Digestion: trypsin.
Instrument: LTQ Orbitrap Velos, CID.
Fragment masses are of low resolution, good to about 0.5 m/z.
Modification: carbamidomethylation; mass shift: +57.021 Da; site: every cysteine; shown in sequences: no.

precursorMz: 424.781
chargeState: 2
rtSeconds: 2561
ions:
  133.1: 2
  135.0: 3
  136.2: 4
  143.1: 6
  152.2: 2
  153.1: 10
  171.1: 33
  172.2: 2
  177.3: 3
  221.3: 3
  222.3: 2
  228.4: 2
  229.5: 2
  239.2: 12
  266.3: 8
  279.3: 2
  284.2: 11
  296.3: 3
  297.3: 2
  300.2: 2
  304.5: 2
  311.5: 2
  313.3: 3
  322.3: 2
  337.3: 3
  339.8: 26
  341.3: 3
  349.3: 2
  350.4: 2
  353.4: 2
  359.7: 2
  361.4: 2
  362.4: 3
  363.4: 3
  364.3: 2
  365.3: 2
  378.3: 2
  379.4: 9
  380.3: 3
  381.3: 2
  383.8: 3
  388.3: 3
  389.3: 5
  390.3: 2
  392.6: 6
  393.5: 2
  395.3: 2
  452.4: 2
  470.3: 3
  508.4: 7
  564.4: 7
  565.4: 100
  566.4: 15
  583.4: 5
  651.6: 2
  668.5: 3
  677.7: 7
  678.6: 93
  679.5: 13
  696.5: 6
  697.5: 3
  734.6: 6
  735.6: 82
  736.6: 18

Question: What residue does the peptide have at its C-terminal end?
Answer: That is lysine (K).

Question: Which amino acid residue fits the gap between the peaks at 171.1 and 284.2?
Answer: The interval measures 113.1 and matches leucine or isoleucine (L/I), residue mass 113.1.

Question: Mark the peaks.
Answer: 379.4 = y3, 508.4 = y4, 565.4 = y5, 678.6 = y6, 339.8 = y6++, 735.6 = y7, 171.1 = b2, 284.2 = b3, 341.3 = b4, 470.3 = b5, 583.4 = b6, 696.5 = b7, 136.2 = y1-NH3, 361.4 = y3-H2O, 143.1 = a2, 313.3 = a4, 153.1 = y1 or b2-H2O, 266.3 = y2 or b3-H2O, 380.3 = y3 13C, 566.4 = y5 13C, 679.5 = y6 13C, 697.5 = b7 13C, 736.6 = y7 13C

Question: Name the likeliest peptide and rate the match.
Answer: LGLGEIIK[Label:13C(6)]
Assignment confidence: 99%

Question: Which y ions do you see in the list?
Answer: y3, y4, y5, y6 and y7.

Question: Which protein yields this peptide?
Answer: Glycerol-3-phosphate dehydrogenase [NAD(+)] 2, mitochondrial (GPD2, P41911), residues 320 to 327.

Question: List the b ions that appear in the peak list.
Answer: b2, b3, b4, b5, b6 and b7.

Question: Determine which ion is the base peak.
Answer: m/z 565.4, ion y5, the last 5 residues (GEIIK), charge 1+.